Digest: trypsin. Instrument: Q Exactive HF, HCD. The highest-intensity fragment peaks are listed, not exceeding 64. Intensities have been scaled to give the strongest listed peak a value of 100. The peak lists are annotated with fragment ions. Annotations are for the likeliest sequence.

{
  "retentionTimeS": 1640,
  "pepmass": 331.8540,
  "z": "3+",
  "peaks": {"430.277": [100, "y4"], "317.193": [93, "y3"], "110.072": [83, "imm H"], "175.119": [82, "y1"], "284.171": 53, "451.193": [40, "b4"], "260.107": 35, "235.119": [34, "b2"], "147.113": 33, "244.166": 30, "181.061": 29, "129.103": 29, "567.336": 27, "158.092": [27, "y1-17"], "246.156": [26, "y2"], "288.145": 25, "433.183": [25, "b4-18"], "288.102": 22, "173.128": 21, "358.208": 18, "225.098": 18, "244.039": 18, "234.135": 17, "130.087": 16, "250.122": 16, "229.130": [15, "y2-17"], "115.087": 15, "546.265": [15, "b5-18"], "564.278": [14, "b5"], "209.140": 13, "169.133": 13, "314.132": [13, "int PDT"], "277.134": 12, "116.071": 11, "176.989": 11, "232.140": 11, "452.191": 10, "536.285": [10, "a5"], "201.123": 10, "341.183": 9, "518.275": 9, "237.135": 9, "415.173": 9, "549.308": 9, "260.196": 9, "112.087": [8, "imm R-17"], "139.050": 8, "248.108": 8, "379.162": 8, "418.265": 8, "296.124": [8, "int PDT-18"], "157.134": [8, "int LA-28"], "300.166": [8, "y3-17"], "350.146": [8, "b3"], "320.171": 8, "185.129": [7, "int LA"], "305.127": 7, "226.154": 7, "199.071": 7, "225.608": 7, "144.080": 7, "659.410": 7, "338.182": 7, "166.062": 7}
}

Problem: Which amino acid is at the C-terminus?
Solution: Residue: arginine (R).

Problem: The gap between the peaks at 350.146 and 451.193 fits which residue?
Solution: With a residue mass of 101.048, threonine (T) matches the gap of 101.047.

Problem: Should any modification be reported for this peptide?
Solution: Modifications to report: none.

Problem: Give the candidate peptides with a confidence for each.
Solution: HPDTLLAAR
Confidence in the match: high

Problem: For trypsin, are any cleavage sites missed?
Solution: The peptide contains none.